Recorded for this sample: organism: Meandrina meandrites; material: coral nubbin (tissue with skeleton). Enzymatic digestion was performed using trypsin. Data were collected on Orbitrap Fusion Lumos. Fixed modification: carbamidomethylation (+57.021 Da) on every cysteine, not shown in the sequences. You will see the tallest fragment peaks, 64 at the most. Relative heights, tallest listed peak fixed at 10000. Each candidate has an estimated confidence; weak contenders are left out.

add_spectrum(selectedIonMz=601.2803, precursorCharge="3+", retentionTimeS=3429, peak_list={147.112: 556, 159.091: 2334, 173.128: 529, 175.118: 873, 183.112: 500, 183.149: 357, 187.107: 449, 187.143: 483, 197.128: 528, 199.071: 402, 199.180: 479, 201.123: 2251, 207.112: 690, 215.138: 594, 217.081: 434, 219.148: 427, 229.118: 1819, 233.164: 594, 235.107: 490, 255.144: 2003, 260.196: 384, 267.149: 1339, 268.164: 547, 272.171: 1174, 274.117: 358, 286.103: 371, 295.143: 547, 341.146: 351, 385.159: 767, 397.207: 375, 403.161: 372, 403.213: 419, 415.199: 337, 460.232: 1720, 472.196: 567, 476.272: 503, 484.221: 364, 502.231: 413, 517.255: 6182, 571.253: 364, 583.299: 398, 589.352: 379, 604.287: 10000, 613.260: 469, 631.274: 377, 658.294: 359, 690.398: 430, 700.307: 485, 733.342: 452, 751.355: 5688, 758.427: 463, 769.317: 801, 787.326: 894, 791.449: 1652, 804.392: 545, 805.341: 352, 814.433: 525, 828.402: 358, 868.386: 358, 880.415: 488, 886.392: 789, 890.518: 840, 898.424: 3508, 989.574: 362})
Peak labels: nothing assigned
Proposed peptides: not identified